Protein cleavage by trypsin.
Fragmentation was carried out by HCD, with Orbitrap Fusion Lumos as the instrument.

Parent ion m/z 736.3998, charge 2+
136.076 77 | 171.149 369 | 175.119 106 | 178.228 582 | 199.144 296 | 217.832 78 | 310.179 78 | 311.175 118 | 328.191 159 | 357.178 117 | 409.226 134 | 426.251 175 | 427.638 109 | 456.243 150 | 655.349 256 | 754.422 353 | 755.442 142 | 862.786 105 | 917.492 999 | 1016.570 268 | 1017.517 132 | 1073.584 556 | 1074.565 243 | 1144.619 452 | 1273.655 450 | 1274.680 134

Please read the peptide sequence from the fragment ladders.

Taking the precursor at m/z 736.3998 with its charge of 2+, we get a neutral mass of 1470.785 Da.

For the y series, read from the C-terminus and start from water plus a proton (19.018):
y1 175.119: +156.101 = R
y? 426.251: +251.132 = a gap that this step does not resolve
y? 655.349: +229.098 = a gap, perhaps Q + T
y? 754.422: +99.073 = V
y? 917.492: +163.070 = Y
y? 1016.570: +99.078 = V
y? 1073.584: +57.014 = G
y? 1144.619: +71.035 = A
y? 1273.655: +129.036 = E
MH+ minus the last y ion: 198.14 = a gap consistent with V + V

b ladder, starting at 1.007 for a proton, read from the N-terminus:
b2 199.144: +198.137 = a gap consistent with V + V
b3 328.191: +129.047 = E
b? 456.243: +128.052 = a gap, perhaps Q, or A + G

The steps fix <198.137>EAGVYV<229.098><251.132>R, where a mass stands for residues that they leave open.

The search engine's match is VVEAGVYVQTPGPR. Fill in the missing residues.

198.137 = VV (calculated 198.137)
229.098 = QT (calculated 229.106)
251.132 = PGP (calculated 251.127)
The whole peptide comes to 1470.783 Da, against 1470.785 measured.

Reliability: 99%
What each peak is: 136.08 Imm-Y, 171.15 a2, 175.12 y1, 199.14 b2, 310.18 b3-H2O, 328.19 b3, 357.18 internal VEAG, 409.23 y4-NH3, 426.25 y4, 456.24 b5, 655.35 y6, 754.42 y7, 917.49 y8, 1016.57 y9, 1073.58 y10, 1144.62 y11, 1273.66 y12